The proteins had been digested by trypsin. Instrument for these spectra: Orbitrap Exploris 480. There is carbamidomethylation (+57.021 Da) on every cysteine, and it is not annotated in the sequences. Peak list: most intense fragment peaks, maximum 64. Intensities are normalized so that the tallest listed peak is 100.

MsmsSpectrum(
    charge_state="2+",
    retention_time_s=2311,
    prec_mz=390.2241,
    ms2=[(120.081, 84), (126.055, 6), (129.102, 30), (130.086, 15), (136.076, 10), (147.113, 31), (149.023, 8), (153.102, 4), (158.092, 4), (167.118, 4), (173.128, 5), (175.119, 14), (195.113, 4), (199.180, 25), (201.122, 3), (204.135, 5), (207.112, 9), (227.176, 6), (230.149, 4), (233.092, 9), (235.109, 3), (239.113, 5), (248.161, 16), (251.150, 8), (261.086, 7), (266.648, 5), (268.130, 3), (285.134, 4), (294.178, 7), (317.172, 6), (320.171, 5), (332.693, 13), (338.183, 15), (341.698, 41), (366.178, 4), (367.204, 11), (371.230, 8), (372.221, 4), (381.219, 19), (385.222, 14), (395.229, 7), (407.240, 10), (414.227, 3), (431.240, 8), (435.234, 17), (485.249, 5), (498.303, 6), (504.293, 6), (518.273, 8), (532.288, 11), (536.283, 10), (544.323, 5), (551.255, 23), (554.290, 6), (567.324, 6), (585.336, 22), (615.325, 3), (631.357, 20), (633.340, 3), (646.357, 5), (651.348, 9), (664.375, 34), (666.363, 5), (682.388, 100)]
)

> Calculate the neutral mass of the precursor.
Multiplying (m/z − 1.00728) by 2 gives a neutral mass of 778.434 Da.

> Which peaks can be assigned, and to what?
y1-H2O = 129.102; y1-NH3 = 130.086; y1 = 147.113; a2 = 167.118; internal SL-CO = 173.128; b2 = 195.113; internal SL = 201.122; y2-H2O = 230.149; internal HT = 239.113; y2 = 248.161; internal LH = 251.150; b5^2 = 266.648; b6^2 = 317.172; internal SLH-H2O = 320.171; y6-H2O^2 = 332.693; internal SLH = 338.183; y6^2 = 341.698; parent-H2O^2 = 381.219; y3 = 385.222; b4 = 395.229; internal PSLH = 435.234; y4 = 498.303; a5 = 504.293; b5 = 532.288; internal PSLHT = 536.283; y5-H2O = 567.324; y5 = 585.336; b6-H2O = 615.325; b6 = 633.340; y6-H2O = 664.375; y6 = 682.388

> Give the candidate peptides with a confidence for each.
1. PPSLHTK | 0.99

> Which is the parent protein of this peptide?
Alpha-2-macroglobulin (LOC127362163, A0A8P4KEH9), residues 461 to 467 (other genes whose proteins hold it: 9).

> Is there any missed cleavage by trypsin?
Missed cleavages: none.